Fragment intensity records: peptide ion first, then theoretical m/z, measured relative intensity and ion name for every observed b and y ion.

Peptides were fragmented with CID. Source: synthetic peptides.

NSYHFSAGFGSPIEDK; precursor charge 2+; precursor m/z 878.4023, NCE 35
262.140 44 y2
365.146 38 b3
391.182 63 y3
432.685 1 b8++
475.235 8 y9++
502.204 229 b4
504.266 32 y4
506.220 3 b9++
510.753 2 y10++
578.246 5 b11++
601.319 415 y5
626.773 7 b12++
627.804 9 y12++
649.273 371 b5
683.315 11 b13++
688.351 150 y6
696.333 600 y13++
736.305 178 b6
745.373 407 y7
747.836 22 b14++
777.865 276 y14++
805.350 27 b15++
807.342 241 b7
821.381 132 y15++
864.363 116 b8
892.441 152 y8
949.463 680 y9
1011.432 330 b9
1020.500 352 y10
1068.453 143 b10
1107.532 999 y11
1155.485 310 b11
1252.538 8 b12
1254.600 817 y12
1365.622 174 b13
1391.659 290 y13
1494.665 186 b14
1554.722 20 y14
1609.692 134 b15

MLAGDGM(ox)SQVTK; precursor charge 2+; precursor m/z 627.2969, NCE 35
245.132 238 b2
248.160 120 y2
316.169 206 b3
347.229 79 y3
355.181 2 y6++
373.190 29 b4
383.692 5 y7++
441.205 21 y8++
469.716 32 y9++
475.287 51 y4
488.217 160 b5
505.235 716 y10++
545.239 19 b6
561.777 373 y11++
562.320 373 y5
692.274 48 b7
709.355 53 y6
766.376 333 y7
779.306 20 b8
881.403 167 y8
907.365 48 b9
938.425 577 y9
1006.433 130 b10
1009.462 999 y10
1107.481 72 b11
1122.546 46 y11

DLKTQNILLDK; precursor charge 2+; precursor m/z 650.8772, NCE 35
229.118 6 b2
262.140 76 y2
301.200 1 y5++
357.213 33 b3
358.221 9 y6++
375.224 92 y3
407.227 6 b7++
422.250 13 y7++
458.261 51 b4
463.769 3 b8++
472.774 4 y8++
488.308 110 y4
520.311 5 b9++
536.822 686 y9++
586.320 36 b5
593.364 999 y10++
601.392 33 y5
700.362 18 b6
715.435 88 y6
813.446 55 b7
843.493 143 y7
926.531 165 b8
944.541 700 y8
1039.615 89 b9
1072.636 59 y9
1154.642 83 b10

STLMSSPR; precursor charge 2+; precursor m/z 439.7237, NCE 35
175.119 76 y1
189.087 285 b2
223.622 8 y4++
272.172 131 y2
289.142 23 y5++
302.171 319 b3
345.684 641 y6++
359.204 400 y3
396.208 103 y7++
433.212 149 b4
446.236 847 y4
520.244 229 b5
577.276 999 y5
607.276 60 b6
690.360 939 y6
704.328 30 b7
791.408 19 y7

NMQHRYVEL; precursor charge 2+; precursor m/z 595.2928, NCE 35
246.091 26 b2
261.145 22 y2
334.158 21 b5++
340.192 12 y5++
360.213 9 y3
374.149 51 b3
408.722 13 y6++
415.690 178 b6++
465.224 306 b7++
472.751 48 y7++
511.208 51 b4
523.276 13 y4
529.745 999 b8++
538.271 52 y8++
667.309 68 b5
679.377 132 y5
816.436 215 y6
830.373 51 b6
929.441 152 b7
944.495 116 y7
1058.484 10 b8
1075.535 1 y8

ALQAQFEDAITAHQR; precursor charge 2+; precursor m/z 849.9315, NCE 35
303.178 120 y2
313.187 83 b3
384.224 91 b4
440.236 353 y3
456.238 4 y8++
511.274 357 y4
512.283 131 b5
594.294 41 y10++
612.321 999 y5
658.323 62 y11++
659.351 110 b6
693.842 261 y12++
725.405 258 y6
757.871 220 y13++
788.394 80 b7
796.442 648 y7
814.413 64 y14++
903.421 214 b8
911.469 419 y8
974.458 194 b9
1040.512 565 y9
1087.542 208 b10
1187.580 740 y10
1188.589 318 b11
1259.627 67 b12
1315.639 244 y11
1386.676 224 y12
1396.686 203 b13
1514.735 22 y13
1524.744 98 b14

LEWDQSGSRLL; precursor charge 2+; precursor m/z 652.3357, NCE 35
243.134 208 b2
245.186 95 y2
273.174 1 y5++
380.719 12 y7++
401.287 137 y3
429.213 90 b3
438.233 1 y8++
488.319 92 y4
530.246 714 b9++
531.272 999 y9++
544.240 182 b4
545.341 366 y5
586.788 917 b10++
595.794 95 y10++
632.373 393 y6
672.299 97 b5
759.331 109 b6
760.431 226 y7
816.352 36 b7
875.458 266 y8
903.384 46 b8
1059.485 249 b9
1061.537 456 y9
1172.569 28 b10
1190.580 16 y10